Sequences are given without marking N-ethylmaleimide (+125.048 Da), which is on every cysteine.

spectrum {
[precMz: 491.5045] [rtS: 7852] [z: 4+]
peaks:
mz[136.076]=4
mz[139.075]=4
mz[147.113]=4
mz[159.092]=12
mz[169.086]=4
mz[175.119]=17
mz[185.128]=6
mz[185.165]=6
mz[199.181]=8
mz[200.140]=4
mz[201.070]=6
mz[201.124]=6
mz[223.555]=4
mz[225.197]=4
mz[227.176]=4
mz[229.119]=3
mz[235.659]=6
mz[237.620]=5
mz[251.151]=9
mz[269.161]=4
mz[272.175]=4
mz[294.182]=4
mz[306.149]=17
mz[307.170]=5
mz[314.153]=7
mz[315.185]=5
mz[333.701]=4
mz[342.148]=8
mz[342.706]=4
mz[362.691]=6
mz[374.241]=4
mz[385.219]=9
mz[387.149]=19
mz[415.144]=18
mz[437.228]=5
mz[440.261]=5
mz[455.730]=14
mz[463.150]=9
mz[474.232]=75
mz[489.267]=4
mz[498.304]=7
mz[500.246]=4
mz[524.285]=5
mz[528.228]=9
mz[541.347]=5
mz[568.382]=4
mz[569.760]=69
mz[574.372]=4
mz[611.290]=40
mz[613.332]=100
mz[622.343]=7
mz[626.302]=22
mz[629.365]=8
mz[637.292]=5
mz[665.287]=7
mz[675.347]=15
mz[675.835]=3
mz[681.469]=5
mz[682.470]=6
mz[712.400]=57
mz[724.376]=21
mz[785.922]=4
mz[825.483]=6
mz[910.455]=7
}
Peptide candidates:
  IRDLDVLCWLHPSDR [99%]
PTMs: only the fixed ones; Molecular formula: C87H135N25O25S; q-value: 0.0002; Neutral mass: 1961.989 Da
Fragment matches: 159.092 [immonium W], 175.119 [y1], 201.124 [internal DL-CO], 229.119 [internal DL], 237.620 [y4²⁺], 251.151 [internal LH], 306.149 [y5²⁺], 307.170 [b5²⁺], 314.153 [internal LC-CO], 342.148 [internal LC], 362.691 [y6²⁺], 385.219 [b3], 387.149 [internal CW-CO], 415.144 [internal CW], 437.228 [internal WLH], 455.730 [y7²⁺], 474.232 [y4], 498.304 [b4], 500.246 [internal RDLD], 528.228 [internal LCW], 569.760 [y8²⁺], 611.290 [y5], 613.332 [b5], 626.302 [y9²⁺], 665.287 [internal CWLH], 675.835 [y10²⁺], 712.400 [b6], 724.376 [y6], 825.483 [b7], 910.455 [y7]

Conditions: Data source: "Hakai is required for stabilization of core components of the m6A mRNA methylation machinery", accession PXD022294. Species sampled: Drosophila melanogaster. Conditions of this sample: strain: S2R+; material: cells; silac mix: Hakai knockdown (heavy) vs lacZ control knockdown (light), forward. The proteins were cleaved with trypsin. MS/MS on Q Exactive Plus, fragmentation by HCD.